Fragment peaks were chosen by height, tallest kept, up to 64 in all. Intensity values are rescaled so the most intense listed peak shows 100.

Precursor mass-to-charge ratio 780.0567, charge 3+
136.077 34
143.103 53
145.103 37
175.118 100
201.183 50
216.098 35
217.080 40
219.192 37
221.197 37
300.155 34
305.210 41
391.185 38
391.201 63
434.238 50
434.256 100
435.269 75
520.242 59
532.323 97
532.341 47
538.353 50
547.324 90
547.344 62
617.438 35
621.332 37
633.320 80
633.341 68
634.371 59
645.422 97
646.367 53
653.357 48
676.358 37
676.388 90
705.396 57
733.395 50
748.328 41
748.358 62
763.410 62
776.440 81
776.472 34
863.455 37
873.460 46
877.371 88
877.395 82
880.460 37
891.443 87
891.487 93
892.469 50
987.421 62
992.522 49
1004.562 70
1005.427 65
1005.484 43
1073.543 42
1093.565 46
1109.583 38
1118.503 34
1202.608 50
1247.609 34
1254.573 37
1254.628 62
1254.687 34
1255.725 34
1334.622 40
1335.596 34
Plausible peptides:
1) (+304.21)-ELESQISELQEDLESER [99%]
PTMs: an iTRAQ 8-plex tag on the N-terminus | Molecular formula: C90[13C]7H160N25[15N]O40 | Calculated monoisotopic mass: 2337.1490 Da | Precursor mass error: -0.3 ppm | Explained intensity: 33% | Backbone bonds with an ion: 13 of 16 | Organism: Felis catus | Neutral mass: 2337.148 Da
Peak identities:
136.077 34 ?
143.103 53 ?
145.103 37 ?
175.118 100 y1
201.183 50 ?
216.098 35 ?
217.080 40 ?
219.192 37 ?
221.197 37 ?
300.155 34 ?
305.210 41 ?
391.185 38 ?
391.201 63 y3
434.238 50 ?
434.256 100 b1
435.269 75 ?
520.242 59 y4
532.323 97 ?
532.341 47 ?
538.353 50 ?
547.324 90 ?
547.344 62 b2
617.438 35 ?
621.332 37 ?
633.320 80 y5
633.341 68 ?
634.371 59 ?
645.422 97 ?
646.367 53 ?
653.357 48 ?
676.358 37 ?
676.388 90 b3
705.396 57 ?
733.395 50 ?
748.328 41 ?
748.358 62 y6
763.410 62 b4
776.440 81 ?
776.472 34 ?
863.455 37 ?
873.460 46 b5-18
877.371 88 ?
877.395 82 y7
880.460 37 ?
891.443 87 ?
891.487 93 b5
892.469 50 ?
987.421 62 y8-18
992.522 49 ?
1004.562 70 b6
1005.427 65 ?
1005.484 43 ?
1073.543 42 ?
1093.565 46 ?
1109.583 38 ?
1118.503 34 ?
1202.608 50 b8-18
1247.609 34 y10
1254.573 37 ?
1254.628 62 ?
1254.687 34 ?
1255.725 34 ?
1334.622 40 y11
1335.596 34 ?

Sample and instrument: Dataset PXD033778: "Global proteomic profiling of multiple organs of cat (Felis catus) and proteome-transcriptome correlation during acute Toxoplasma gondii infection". Material from Felis catus was analysed. Conditions of this sample: time: 7 days post-infection. The proteins underwent trypsin digestion. Spectra from TripleTOF 5600.